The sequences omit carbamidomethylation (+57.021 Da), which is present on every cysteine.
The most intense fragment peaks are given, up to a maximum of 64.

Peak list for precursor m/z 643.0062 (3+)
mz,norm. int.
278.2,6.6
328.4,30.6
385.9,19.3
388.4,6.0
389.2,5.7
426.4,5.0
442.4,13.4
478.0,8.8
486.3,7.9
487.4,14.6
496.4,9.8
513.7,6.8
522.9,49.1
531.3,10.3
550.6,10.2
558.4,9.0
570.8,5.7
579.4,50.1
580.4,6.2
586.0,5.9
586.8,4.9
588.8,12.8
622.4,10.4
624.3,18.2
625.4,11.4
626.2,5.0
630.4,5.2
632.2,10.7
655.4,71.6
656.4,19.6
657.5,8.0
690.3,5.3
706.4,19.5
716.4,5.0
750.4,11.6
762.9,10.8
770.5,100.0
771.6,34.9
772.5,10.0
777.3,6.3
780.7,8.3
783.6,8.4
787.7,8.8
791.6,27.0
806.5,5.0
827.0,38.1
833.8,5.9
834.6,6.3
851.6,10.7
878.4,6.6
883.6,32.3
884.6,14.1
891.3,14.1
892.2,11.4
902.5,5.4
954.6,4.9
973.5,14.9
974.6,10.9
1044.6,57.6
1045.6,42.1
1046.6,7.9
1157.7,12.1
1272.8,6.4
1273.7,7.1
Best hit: VEGPIQYDAAIDPAVAAVK (99%)
Modifications: none
Chemical formula: C87H139N21O28
Monoisotopic mass: 1926.0098 Da
Explained intensity: 65%
Bonds covered: 11 of 18
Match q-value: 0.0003
From protein: Phosphate acetyltransferase (CHLRE_17g699000v5, A0A2K3CNT9)
Neutral mass: 1925.997 Da
Order not shown by the fragments: V1-I5, Y7-D8, A16-V18
Fragment ions: 328.4 [y_7++], 385.9 [y_8++], 388.4 [y_4], 442.4 [y_9++], 478.0 [y_10++], 487.4 [y_5], 496.4 [b_5], 522.9 [b_10++], 558.4 [y_6], 579.4 [b_11++], 624.3 [b_6], 655.4 [y_7], 656.4 [y_7 isotope], 716.4 [y_14++], 770.5 [y_8], 771.6 [y_8 isotope], 883.6 [y_9], 884.6 [y_9 isotope], 891.3 [b_18++], 902.5 [b_8], 954.6 [y_10], 973.5 [b_9], 974.6 [b_9 isotope], 1044.6 [b_10], 1045.6 [b_10 isotope], 1157.7 [b_11]

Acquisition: Taxonomy: Chlamydomonas reinhardtii. Sample conditions: run type: fraction series; strain: UTEX 2337 (cell wall-less); material: whole cells; extract: nuclear extract (CelLytic PN kit); method: size exclusion fractionation (BioSep-SEC-s4000), Orbitrap Fusion; fraction: 34. Proteins were cut into peptides with trypsin. Low-resolution MS/MS; allow 0.5 m/z on fragment masses.